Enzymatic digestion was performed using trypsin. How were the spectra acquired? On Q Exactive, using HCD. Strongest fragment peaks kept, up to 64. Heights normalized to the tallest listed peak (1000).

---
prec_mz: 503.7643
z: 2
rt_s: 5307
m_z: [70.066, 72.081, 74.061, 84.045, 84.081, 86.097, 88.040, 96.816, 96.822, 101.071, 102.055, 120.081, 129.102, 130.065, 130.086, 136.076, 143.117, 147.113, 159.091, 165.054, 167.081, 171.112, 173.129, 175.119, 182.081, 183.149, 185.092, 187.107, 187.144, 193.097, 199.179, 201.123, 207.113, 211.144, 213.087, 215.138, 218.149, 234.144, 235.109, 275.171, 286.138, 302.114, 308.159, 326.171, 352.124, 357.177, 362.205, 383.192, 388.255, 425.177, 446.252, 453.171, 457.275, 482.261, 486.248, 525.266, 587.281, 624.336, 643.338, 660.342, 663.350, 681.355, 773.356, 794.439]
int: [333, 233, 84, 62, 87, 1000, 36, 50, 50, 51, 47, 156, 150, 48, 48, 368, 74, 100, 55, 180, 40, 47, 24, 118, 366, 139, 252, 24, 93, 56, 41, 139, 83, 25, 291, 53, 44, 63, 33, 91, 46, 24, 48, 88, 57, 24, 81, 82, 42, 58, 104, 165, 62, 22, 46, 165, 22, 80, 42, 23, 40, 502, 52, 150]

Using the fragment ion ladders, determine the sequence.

The neutral mass is 1005.514 Da for the 2+ precursor at m/z 503.7643.

y ladder from the C-terminus, baseline water + proton = 19.018:
y1 147.113: +128.095 = K
y2 234.144: +87.031 = S
y? 362.205: +128.061 = possibly Q, or A + G (order not shown)
y? 525.266: +163.061 = Y
y? 624.336: +99.070 = V
y? 681.355: +57.019 = G
y? 794.439: +113.084 = L/I
Last y ion to MH+: 212.08 = possibly D + P (order not shown)

b ladder as read from the N-terminus, with a proton (1.007) as the base:
b2 213.087: +212.080 = possibly D + P (order not shown)
b3 326.171: +113.084 = L/I
b4 383.192: +57.021 = G
b5 482.261: +99.069 = V

From these steps alone: {212.080}LGVY{128.061}SK. Each L may be isoleucine.

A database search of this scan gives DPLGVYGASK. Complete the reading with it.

Gap 212.080 -> DP (212.080)
Gap 128.061 -> GA (128.059)
Calculated mass 1005.513 Da; observed 1005.514 Da.

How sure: almost certain
Fragment ions:
  86.097 immonium L/I
  681.355 y7
  136.076 immonium Y
  70.066 immonium P
  213.087 b2
  185.092 a2
  72.081 immonium V
  525.266 y5
  794.439 y8
  129.102 y1-H2O
  183.149 internal PL-CO
  446.252 y9++
  147.113 y1
  326.171 b3
  84.081 immonium K-NH3
  383.192 b4
  362.205 y4
  624.336 y6
  143.117 internal LG-CO
  234.144 y2
  308.159 b3-H2O
  130.086 y1-NH3
  171.112 internal LG
  663.350 y7-H2O
  88.040 a1
  211.144 internal PL
  482.261 b5